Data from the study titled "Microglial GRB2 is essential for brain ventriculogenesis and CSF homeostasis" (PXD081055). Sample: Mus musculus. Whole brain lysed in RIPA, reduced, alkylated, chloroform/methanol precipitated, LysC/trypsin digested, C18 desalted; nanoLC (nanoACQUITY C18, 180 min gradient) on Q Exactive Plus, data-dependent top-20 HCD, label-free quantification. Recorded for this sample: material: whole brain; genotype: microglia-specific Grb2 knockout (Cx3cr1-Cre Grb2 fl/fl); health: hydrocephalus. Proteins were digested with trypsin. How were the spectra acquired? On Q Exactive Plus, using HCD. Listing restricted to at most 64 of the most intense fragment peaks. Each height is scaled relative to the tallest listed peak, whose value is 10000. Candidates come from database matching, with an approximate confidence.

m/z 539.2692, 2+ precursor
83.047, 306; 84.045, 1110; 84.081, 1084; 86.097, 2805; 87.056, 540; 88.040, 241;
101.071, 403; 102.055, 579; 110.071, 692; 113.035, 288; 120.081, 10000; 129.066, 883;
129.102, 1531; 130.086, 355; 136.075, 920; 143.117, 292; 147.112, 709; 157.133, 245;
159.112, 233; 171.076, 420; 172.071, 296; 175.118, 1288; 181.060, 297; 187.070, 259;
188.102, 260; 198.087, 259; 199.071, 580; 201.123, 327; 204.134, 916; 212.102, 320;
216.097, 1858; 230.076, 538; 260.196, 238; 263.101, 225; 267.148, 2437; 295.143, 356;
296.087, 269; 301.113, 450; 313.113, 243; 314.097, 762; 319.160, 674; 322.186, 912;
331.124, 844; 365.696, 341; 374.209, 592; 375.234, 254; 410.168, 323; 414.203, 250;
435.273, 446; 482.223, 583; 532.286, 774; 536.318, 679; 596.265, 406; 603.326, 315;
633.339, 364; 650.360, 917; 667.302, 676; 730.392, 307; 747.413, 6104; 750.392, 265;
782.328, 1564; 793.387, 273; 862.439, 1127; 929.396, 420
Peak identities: 86.10: Imm-L/I, 87.06: Imm-N, 88.04: Imm-D, 120.08: Imm-F, 175.12: y1, 188.10: a2, 198.09: b2-H2O, 199.07: b2-NH3, 212.10: int(PN), 216.10: b2, 230.08: int(ND), 313.11: b3-H2O, 314.10: b3-NH3, 322.19: y2, 331.12: b3, 365.70: y6-NH3++, 374.21: y6++, 410.17: b4-H2O, 435.27: y3, 536.32: y4, 633.34: y5-NH3, 650.36: y5, 730.39: y6-NH3, 747.41: y6, 862.44: y7
Call: TNDPNTLFR - 0.99
PTMs: none
Calculated mass: 1076.5251 Da
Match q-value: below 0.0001
Protein: RasGAP-activating-like protein 1 (Rasal1, Q9Z268)
Protein positions: 333-341
Taxon: Mus musculus
Precursor neutral mass: 1076.524 Da
Residues whose order the peaks leave open: T1-N2
Apparently also in the isolation window: FFDANYDGK, 2+, precursor 538.74. Ions: 147.11: y1, 204.13: y2, 295.14: b2, 319.16: y3, 482.22: y4, 596.27: y5, 667.30: y6, 782.33: y7, 929.40: y8